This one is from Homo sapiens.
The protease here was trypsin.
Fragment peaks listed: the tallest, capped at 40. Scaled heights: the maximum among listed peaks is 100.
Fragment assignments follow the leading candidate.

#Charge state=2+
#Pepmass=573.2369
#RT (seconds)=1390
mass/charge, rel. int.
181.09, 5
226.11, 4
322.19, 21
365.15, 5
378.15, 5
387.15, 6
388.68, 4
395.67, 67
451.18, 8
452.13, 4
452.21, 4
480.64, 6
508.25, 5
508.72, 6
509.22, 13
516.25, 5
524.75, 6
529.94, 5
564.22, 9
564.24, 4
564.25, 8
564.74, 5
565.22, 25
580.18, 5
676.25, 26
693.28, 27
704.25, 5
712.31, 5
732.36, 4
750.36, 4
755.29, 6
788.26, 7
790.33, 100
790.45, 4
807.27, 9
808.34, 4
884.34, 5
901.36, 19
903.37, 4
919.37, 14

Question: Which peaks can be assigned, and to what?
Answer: 322.19 [y2 +FR] | 565.22 [y3 +Y[+79.9663]] | 693.28 [y4 +Q] | 790.33 [y5 +P] | 395.67 [y5^2] | 919.37 [y6 +E] | 508.72 [y7^2 +P] | 676.25 [y4-17] | 901.36 [y6-18] | 451.18 [y6-18^2] | 564.24 [prec-18^2] | 564.74 [prec-18^2 M+1]

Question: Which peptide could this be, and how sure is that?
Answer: EPEPQY[+79.9663]FR (prob. 0.99)

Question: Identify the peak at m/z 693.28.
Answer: m/z 693.28 is due to y4, that is, the last 4 residues (QYFR), charge 1+.

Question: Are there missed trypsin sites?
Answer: The peptide contains none.